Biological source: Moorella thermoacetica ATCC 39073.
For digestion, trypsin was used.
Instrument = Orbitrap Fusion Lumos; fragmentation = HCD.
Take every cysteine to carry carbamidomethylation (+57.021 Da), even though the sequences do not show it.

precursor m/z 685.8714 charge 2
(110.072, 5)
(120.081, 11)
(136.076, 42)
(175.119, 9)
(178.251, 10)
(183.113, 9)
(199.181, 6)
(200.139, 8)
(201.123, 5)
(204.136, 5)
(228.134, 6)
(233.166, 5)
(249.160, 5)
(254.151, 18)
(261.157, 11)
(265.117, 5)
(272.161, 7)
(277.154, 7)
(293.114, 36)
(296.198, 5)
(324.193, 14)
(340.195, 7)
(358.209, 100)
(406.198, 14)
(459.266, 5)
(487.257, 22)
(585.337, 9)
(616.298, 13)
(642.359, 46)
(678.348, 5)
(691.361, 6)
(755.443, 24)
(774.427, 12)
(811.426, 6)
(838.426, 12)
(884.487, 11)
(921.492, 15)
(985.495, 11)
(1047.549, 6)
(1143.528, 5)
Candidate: [Gln->pyro-Glu]-QVIYEIGGGIPGGK
P(correct): 99%
Calculated monoisotopic mass: 1369.7242 Da; Precursor mass error: +3.0 ppm; Share of listed intensity explained: 70%; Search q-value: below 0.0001; Precursor neutral mass: 1369.728 Da; Stretches of unproven order: Q1-I3, G8-I10, G13-K14
Interpreted peaks: 204.14 is y2, 261.16 is y3, 358.21 is y4, 585.34 is y7, 642.36 is y8, 755.44 is y9, 884.49 is y10, 1047.55 is y11, 324.19 is b3, 487.26 is b4, 616.30 is b5, 183.11 is a2, 296.20 is a3, 228.13 is int. IGG, 249.16 is int. IY-CO, 265.12 is int. YE-CO, 277.15 is int. IY, 293.11 is int. YE, 406.20 is int. IYE, 136.08 is imm(Y)